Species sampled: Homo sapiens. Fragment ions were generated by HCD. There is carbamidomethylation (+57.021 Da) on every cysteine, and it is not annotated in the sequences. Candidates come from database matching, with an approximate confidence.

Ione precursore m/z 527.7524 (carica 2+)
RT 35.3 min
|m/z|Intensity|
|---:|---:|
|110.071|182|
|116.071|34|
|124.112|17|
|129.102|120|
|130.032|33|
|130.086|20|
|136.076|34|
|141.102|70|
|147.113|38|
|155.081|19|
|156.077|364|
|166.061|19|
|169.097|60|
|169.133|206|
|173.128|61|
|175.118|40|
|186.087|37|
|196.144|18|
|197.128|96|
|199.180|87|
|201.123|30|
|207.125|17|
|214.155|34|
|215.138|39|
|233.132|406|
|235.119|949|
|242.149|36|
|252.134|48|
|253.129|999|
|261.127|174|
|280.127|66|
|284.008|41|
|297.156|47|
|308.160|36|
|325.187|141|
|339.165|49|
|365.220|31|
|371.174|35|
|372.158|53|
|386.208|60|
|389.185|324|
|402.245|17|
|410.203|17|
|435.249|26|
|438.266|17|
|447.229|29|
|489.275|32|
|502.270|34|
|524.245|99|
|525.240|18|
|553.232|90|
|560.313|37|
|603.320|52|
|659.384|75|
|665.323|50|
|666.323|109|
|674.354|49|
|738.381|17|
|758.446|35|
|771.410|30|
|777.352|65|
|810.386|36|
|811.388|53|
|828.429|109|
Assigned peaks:
mz,ion
156.077,y1
253.129,y2
553.232,y5
666.323,y6
261.127,b2
389.185,b3
502.270,b4
235.119,y2-H2O
777.352,y7-NH3
197.128,b2-CH4SO
325.187,b3-CH4SO
371.174,b3-H2O
372.158,b3-NH3
738.381,b7-CH4SO
233.132,a2
186.087,int. NA
214.155,int. LQ-CO
242.149,int. LQ
110.071,Imm-H
Peptide matches:
1) M[Oxidation]LQINADPH	98%
Modifications: oxidation on M1
Molecular formula: C44H71N13O15S
Calculated monoisotopic mass: 1053.4913 Da
Error: -1.0 ppm
Matched intensity: 66%
Bonds covered: 5 of 8
Organism: Homo sapiens
Stretches of unproven order: M1-L2, N5-D7